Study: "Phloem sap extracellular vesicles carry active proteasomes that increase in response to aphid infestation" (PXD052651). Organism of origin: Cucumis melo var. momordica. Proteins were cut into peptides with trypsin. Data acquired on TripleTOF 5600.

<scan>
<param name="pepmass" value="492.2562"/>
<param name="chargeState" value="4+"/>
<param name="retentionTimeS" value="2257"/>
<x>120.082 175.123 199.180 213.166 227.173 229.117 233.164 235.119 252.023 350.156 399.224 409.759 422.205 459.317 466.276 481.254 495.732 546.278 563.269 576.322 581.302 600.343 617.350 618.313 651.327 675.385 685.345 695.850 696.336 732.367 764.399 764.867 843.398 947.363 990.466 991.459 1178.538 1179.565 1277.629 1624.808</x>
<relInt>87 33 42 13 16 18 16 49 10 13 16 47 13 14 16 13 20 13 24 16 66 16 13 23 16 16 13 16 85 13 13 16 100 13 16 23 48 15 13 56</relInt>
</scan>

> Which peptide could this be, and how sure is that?
IIDPHLVSTFFDDYKR (99%)

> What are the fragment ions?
{"y3+": 466.276, "y4+": 581.302, "y5+": 696.336, "y6+": 843.398, "y6++": 422.205, "y7+": 990.466, "y7++": 495.732, "y9+": 1178.538, "y10+": 1277.629, "y11++": 695.850, "y13+": 1624.808, "y15+++": 618.313, "b2+": 227.173, "b5+": 576.322, "a2+": 199.180, "int(ID)": 229.117, "int(PH)": 235.119, "Imm-F": 120.082}

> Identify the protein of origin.
Mannosylglycoprotein endo-beta-mannosidase (E5676_scaffold16G003840, A0A5D3CE43), residues 213 to 228; the same sequence is also encoded elsewhere (other genes: 1).

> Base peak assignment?
The peak at m/z 843.398 comes from y6+, that is, the last 6 residues (FDDYKR), charge 1+.

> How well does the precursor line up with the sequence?
The calculated m/z comes out at 492.2572, for an error of -2.0 ppm.